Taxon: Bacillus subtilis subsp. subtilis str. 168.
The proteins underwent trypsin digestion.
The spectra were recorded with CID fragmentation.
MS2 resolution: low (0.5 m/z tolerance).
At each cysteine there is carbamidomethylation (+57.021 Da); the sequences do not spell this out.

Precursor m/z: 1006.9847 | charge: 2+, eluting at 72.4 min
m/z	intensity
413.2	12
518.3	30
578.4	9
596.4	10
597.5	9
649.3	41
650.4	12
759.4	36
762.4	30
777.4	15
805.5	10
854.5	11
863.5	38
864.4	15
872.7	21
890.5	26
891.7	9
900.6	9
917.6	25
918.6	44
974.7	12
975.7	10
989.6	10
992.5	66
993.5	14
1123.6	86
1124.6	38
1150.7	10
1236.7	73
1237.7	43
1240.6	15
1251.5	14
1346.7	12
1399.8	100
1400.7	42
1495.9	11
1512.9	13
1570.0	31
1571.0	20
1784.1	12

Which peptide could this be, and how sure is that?
SEGGLGLYLMETLMDEVR [0.99]

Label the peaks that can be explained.
m/z 518.3: y4
m/z 649.3: y5
m/z 762.4: y6
m/z 863.5: y7
m/z 992.5: y8
m/z 1123.6: y9
m/z 1236.7: y10
m/z 1399.8: y11
m/z 1512.9: y12
m/z 1570.0: y13
m/z 777.4: b8
m/z 890.5: b9
m/z 1150.7: b11
m/z 1251.5: b12
m/z 1495.9: b14
m/z 596.4: b7-H2O
m/z 759.4: b8-H2O
m/z 1346.7: b13-H2O
m/z 650.4: y5 iso1
m/z 864.4: y7 iso1
m/z 993.5: y8 iso1
m/z 1124.6: y9 iso1
m/z 1237.7: y10 iso1
m/z 1400.7: y11 iso1
m/z 1571.0: y13 iso1

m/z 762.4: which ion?
m/z 762.4 corresponds to y6, i.e. the last 6 residues (LMDEVR), charge 1+.